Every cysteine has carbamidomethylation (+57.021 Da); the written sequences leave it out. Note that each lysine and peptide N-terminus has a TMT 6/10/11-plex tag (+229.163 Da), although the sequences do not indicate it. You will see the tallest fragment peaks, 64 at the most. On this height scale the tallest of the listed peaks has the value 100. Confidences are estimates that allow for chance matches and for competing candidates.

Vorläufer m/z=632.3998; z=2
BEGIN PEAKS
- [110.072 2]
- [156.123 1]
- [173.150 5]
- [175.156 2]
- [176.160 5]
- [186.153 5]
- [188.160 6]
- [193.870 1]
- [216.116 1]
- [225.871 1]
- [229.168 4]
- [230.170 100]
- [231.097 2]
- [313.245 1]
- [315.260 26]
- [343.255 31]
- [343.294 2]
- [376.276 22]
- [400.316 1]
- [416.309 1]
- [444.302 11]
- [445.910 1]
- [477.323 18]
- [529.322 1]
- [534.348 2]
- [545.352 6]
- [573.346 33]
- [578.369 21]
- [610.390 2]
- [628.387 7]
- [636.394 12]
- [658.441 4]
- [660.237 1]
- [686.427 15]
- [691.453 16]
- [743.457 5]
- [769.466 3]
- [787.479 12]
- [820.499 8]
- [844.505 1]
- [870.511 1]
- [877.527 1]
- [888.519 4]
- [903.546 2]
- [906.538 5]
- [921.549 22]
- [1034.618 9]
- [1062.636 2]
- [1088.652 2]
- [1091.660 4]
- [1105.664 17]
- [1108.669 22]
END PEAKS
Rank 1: LTELTTK, very strong
Modifications: only the fixed ones; Molecular formula: C51[13C]8H104N10[15N]2O17; Theoretical neutral mass: 1262.7851 Da; Backbone bonds with an ion: 6 of 6; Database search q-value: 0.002; From protein: Proto-oncogene tyrosine-protein kinase Src (SRC, P12931); Residues the ladder does not order: none
Annotation:
BEGIN PEAKS
- [110.072 2] n/a
- [156.123 1] n/a
- [173.150 5] n/a
- [175.156 2] n/a
- [176.160 5] n/a
- [186.153 5] n/a
- [188.160 6] n/a
- [193.870 1] n/a
- [216.116 1] n/a
- [225.871 1] n/a
- [229.168 4] n/a
- [230.170 100] intact tag
- [231.097 2] TE internal
- [313.245 1] n/a
- [315.260 26] a1
- [343.255 31] b1
- [343.294 2] n/a
- [376.276 22] y1
- [400.316 1] n/a
- [416.309 1] a2
- [444.302 11] b2
- [445.910 1] n/a
- [477.323 18] y2
- [529.322 1] n/a
- [534.348 2] n/a
- [545.352 6] a3
- [573.346 33] b3
- [578.369 21] y3
- [610.390 2] n/a
- [628.387 7] n/a
- [636.394 12] n/a
- [658.441 4] n/a
- [660.237 1] n/a
- [686.427 15] b4
- [691.453 16] y4
- [743.457 5] n/a
- [769.466 3] b5-H2O
- [787.479 12] b5
- [820.499 8] y5
- [844.505 1] n/a
- [870.511 1] b6-H2O
- [877.527 1] n/a
- [888.519 4] b6
- [903.546 2] y6-H2O
- [906.538 5] n/a
- [921.549 22] y6
- [1034.618 9] n/a
- [1062.636 2] n/a
- [1088.652 2] n/a
- [1091.660 4] n/a
- [1105.664 17] n/a
- [1108.669 22] n/a
END PEAKS

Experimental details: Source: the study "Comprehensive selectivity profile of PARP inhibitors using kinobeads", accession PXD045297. The sample derives from Homo sapiens. Sample conditions: material: lysate mix of HEK293, K-562, HepG2 cells and placenta; method: kinobeads pull-down, TMT labelled. Digestion enzyme: trypsin.